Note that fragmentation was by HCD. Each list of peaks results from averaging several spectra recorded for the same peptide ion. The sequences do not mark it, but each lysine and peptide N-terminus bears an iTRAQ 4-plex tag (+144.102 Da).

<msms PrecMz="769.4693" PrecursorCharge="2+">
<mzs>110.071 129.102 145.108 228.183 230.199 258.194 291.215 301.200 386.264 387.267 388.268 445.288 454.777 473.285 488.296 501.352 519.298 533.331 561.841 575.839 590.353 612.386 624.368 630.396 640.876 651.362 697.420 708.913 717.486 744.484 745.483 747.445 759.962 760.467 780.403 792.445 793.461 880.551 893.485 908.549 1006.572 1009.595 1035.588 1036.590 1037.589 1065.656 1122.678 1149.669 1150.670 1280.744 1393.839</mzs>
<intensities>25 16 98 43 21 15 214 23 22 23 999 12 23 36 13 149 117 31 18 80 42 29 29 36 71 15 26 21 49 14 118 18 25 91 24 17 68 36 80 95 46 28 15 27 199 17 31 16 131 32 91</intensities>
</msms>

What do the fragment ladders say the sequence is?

From precursor m/z 769.4693 and charge 2+, the neutral mass comes to 1536.924 Da.

The y series goes from the C-terminus, and its starting value is water plus a proton (19.018):
y1 291.215: +272.197 = K(+144.10)
y2 388.268: +97.053 = P
y3 501.352: +113.084 = L/I
y4 630.396: +129.044 = E
y5 793.461: +163.065 = Y
y6 1065.656: +272.195 = K(+144.10)
y8 1280.744: +215.088 = perhaps N + T, or Q + S (order unknown)
Last y ion to whole peptide (MH+): 257.19 = L/I with the terminal +144.10

b series, N-terminal end first, starting from the mass of a proton (1.007):
b1 258.194: +257.187 = L/I with the terminal +144.10
b3 473.285: +215.091 = perhaps N + T, or Q + S (order unknown)
b4 745.483: +272.198 = K(+144.10)
b5 908.549: +163.066 = Y
b6 1037.589: +129.040 = E
b7 1150.670: +113.081 = L/I
Difference between MH+ less water and the last b ion: 369.25 = perhaps K(+144.10) + P (order unknown)

That gives L[215.091]KYELPK; these steps do not settle the rest. L stands for leucine or isoleucine, which have the same mass.

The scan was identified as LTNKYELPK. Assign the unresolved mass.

The gap of 215.091 is TN, calculated 215.091.
Total: 1536.924 Da calculated, 1536.924 Da from the precursor.

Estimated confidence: confident, 99%
Ion assignments: tag ion 145.108 | a(1) 230.199 | b(1) 258.194 | y(1) 291.215 | y(2) 388.268 | a(3) 445.288 | b(5)²⁺ 454.777 | b(3) 473.285 | internal TNK 488.296 | y(3) 501.352 | b(6)²⁺ 519.298 | y(6)²⁺ 533.331 | b(7)²⁺ 575.839 | y(7)²⁺ 590.353 | y(4)-H2O 612.386 | b(8)²⁺ 624.368 | y(4) 630.396 | y(8)²⁺ 640.876 | internal TNKY 651.362 | a(4) 717.486 | b(4) 745.483 | precursor-H2O²⁺ 760.467 | y(5) 793.461 | a(5) 880.551 | b(5) 908.549 | a(6) 1009.595 | b(6) 1037.589 | y(6) 1065.656 | a(7) 1122.678 | b(7) 1150.670 | y(8) 1280.744